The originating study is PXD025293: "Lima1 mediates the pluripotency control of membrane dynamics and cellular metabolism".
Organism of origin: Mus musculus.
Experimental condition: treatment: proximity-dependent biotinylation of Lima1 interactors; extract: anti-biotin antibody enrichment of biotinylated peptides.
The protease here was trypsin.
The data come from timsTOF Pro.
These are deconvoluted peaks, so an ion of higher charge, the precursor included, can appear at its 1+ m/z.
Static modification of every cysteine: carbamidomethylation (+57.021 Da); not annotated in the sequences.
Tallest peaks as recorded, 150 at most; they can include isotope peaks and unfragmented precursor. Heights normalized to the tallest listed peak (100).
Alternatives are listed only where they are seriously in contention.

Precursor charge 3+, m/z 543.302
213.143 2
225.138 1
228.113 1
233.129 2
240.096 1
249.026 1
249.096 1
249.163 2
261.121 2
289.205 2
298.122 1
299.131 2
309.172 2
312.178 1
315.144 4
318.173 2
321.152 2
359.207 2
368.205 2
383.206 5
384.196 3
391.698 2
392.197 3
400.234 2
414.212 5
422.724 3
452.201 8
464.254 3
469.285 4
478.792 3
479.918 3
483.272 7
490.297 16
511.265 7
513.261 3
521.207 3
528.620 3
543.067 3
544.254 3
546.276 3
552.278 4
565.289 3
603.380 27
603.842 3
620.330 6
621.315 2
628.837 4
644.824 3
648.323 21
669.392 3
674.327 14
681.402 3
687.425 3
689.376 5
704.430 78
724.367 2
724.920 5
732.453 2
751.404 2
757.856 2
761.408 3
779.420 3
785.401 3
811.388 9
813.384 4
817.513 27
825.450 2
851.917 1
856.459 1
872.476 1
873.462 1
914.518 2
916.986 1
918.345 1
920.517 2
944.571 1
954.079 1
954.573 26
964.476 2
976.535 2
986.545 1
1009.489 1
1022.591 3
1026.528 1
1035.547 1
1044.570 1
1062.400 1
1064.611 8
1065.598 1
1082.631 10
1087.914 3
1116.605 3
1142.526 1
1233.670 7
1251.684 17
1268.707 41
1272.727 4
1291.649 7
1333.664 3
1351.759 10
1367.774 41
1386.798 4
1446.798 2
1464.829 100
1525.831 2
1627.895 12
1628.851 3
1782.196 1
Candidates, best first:
- YPVWQHITLTTLR - firm
Modified residues: none; Theoretical neutral mass: 1626.8882 Da
Marked peaks: 490.297 (y4); 603.380 (y5); 704.430 (y6); 817.513 (y7); 954.573 (y8); 1082.631 (y9); 1268.707 (y10); 1367.774 (y11); 1464.829 (y12); 261.121 (b2); 546.276 (b4); 674.327 (b5); 811.388 (b6); 513.261 (b8++); 620.330 (b10++); 1064.611 (y9-H2O); 1065.598 (y9-NH3); 1251.684 (y10-NH3); 233.129 (a2); 1627.895 (p); 315.144 (internal WQ); 383.206 (internal PVW); 414.212 (internal VWQ); 452.201 (internal WQH); 511.265 (internal PVWQ); 565.289 (internal WQHI); 648.323 (internal PVWQH); 761.408 (internal PVWQHI)